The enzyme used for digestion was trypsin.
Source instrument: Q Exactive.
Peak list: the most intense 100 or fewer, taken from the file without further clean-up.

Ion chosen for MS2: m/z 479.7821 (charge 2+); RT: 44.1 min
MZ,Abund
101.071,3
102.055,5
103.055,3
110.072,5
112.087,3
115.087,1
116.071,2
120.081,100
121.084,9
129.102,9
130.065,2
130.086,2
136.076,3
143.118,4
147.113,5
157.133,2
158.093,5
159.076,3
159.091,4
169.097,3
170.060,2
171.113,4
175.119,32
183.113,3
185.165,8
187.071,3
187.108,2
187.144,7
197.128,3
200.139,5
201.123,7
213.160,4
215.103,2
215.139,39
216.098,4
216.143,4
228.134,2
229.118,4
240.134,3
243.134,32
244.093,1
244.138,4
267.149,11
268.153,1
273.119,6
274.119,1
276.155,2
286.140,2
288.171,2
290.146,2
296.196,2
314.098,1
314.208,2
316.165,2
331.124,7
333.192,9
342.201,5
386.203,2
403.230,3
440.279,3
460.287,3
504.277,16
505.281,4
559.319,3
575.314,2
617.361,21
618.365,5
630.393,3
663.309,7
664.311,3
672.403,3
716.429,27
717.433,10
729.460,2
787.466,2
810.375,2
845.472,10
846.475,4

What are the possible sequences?
IEVLTIDR
Probability correct: 99%
Not ruled out: none found

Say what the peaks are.
imm. E at 102.055 | imm. R-NH3 at 112.087 | y1-NH3 at 158.093 | y1 at 175.119 | VL-CO internal at 185.165 | EV-CO internal at 201.123 | VL internal at 213.160 | a2 at 215.139 | a2 M+1 at 216.143 | EV internal at 229.118 | b2 at 243.134 | b2 M+1 at 244.138 | y2-NH3 at 273.119 | y2 at 290.146 | a3 at 314.208 | b3 at 342.201 | y3-NH3 at 386.203 | y3 at 403.230 | y4 at 504.277 | y4 M+1 at 505.281 | y5 at 617.361 | y5 M+1 at 618.365 | y6 at 716.429 | y6 M+1 at 717.433 | y7 at 845.472 | y7 M+1 at 846.475

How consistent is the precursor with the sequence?
We calculate m/z 479.7820, so the error is +0.2 ppm.

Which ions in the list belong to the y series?
y1, y2, y3, y4, y5, y6 and y7.

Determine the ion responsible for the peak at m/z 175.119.
m/z 175.119 represents y1, namely the last residue (R), charge 1+.

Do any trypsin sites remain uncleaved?
No missed cleavages.